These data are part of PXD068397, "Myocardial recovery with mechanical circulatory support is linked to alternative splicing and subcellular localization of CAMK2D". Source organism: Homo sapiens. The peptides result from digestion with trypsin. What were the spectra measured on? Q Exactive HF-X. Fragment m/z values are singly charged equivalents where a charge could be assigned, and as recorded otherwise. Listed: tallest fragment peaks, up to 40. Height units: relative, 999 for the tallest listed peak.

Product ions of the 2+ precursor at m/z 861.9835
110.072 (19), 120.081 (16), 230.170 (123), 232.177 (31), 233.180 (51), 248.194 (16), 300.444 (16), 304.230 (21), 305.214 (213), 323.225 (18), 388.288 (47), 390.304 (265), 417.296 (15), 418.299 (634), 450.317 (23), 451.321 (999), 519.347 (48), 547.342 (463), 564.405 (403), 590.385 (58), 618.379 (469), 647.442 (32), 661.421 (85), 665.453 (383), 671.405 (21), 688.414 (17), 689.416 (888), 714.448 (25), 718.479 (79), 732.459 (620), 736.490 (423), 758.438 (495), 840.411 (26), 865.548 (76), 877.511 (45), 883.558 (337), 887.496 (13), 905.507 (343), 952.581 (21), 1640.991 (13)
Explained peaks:
- imm F, 120.08
- intact tag, 305.21
- a1, 390.30
- b1, 418.30
- y1, 451.32
- a2, 519.35
- b2, 547.34
- y2, 564.41
- a3, 590.39
- b3, 618.38
- y3-H2O, 647.44
- a4, 661.42
- y3, 665.45
- b4-H2O, 671.41
- b4, 689.42
- y4-H2O, 718.48
- y4, 736.49
- b5, 840.41
- y5-H2O, 865.55
- y5, 883.56
Candidate: (tmtpro)-IEAAC(triox)FATIK(tmtpro)
Match probability: 0.90
Could also be: none
Monoisotopic mass: 1721.9519 Da
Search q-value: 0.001
From protein: Isocitrate dehydrogenase [NAD] subunit alpha, mitochondrial (IDH3A, P50213)
Taxon: Homo sapiens
Observed mass: 1721.952 Da
Residues the ladder does not order: none